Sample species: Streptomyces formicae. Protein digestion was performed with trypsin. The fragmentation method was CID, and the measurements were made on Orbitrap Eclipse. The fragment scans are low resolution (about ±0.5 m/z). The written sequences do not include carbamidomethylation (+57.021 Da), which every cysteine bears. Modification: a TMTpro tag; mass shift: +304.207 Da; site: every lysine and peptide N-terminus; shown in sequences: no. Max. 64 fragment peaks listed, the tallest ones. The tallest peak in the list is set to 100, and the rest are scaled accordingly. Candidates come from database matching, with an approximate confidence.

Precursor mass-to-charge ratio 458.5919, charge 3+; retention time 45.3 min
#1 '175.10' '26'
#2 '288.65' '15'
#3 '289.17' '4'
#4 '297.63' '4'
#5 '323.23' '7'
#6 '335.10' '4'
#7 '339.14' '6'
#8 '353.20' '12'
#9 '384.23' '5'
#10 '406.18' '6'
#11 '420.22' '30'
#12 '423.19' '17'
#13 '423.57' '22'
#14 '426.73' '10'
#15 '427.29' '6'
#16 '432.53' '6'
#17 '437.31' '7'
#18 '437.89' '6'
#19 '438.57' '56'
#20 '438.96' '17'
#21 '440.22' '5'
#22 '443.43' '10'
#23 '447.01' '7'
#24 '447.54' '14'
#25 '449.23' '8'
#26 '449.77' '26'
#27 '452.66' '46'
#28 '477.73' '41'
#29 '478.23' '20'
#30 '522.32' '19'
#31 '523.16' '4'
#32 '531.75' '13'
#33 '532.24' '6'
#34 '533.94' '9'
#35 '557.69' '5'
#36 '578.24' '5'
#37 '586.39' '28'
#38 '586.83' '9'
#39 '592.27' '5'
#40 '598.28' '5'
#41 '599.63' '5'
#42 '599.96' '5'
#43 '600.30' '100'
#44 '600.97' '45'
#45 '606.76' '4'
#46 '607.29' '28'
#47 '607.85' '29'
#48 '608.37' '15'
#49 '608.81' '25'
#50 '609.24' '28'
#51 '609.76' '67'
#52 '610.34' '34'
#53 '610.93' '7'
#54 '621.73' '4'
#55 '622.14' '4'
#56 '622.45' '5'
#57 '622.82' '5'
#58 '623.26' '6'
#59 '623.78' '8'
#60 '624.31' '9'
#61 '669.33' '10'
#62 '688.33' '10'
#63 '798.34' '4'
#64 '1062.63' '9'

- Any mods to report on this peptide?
  No, none.

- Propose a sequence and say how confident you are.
  * DREFPLHR [0.99]

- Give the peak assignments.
  175.10 (y_1) | 288.65 (b_2^2) | 335.10 (y_5^2) | 353.20 (b_3^2) | 420.22 (b_1) | 426.73 (b_4^2) | 452.66 (precursor-H2O^3) | 477.73 (y_7^2) | 522.32 (y_4) | 523.16 (y_4 M+1) | 531.75 (b_6^2) | 600.30 (b_7^2) | 669.33 (y_5) | 688.33 (b_3-NH3) | 798.34 (y_6) | 1062.63 (b_6)

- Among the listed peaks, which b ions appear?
  b1, b2, b3, b4, b6 and b7.